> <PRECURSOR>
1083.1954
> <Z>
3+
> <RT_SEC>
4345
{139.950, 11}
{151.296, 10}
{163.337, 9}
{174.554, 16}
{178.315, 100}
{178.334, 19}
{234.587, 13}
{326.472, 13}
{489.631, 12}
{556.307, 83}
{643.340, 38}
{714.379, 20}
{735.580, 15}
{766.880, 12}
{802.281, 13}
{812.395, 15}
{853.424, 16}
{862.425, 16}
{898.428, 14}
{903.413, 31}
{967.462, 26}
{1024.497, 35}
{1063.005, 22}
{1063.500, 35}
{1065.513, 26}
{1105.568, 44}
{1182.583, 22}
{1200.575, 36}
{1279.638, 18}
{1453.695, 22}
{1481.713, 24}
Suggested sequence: (ac)-MIPSSHAHPLSPPVETASSSSPFFASPPSQK
Posterior probability: 90%
Not ruled out: none close
Mods: acetylation on the N-terminus
Formula: C145H219N37O46S
Theoretical neutral mass: 3246.5656 Da
Mass error: -0.4 ppm
Matched intensity: 56%
Cleavages seen: 9 of 30
Protein match: GTPase activating rab protein (FGENESH: predicted gene_17.25, A0A0K3CVI0)
Organism: Rhodotorula toruloides
Precursor neutral mass: 3246.564 Da
Fragment annotation: y5 = 556.307 | y6 = 643.340 | y7 = 714.379 | b16-H2O 2+ = 853.424 | b16 2+ = 862.425 | b8 = 903.413 | y19-NH3 2+ = 967.462 | y20 2+ = 1024.497 | b21-H2O 2+ = 1063.005 | b21-H2O 2+ isotope = 1063.500 | y10 = 1105.568 | b11 = 1200.575 | y12 = 1279.638 | y14 = 1453.695

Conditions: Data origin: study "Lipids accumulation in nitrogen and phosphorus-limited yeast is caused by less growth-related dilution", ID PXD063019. Species listed for the study: Yarrowia lipolytica and Rhodotorula toruloides. Experimental condition: strain: IFO0880; material: cells; method: label-free data-dependent acquisition, Orbitrap Fusion Lumos. The digestion used trypsin. These are HCD spectra.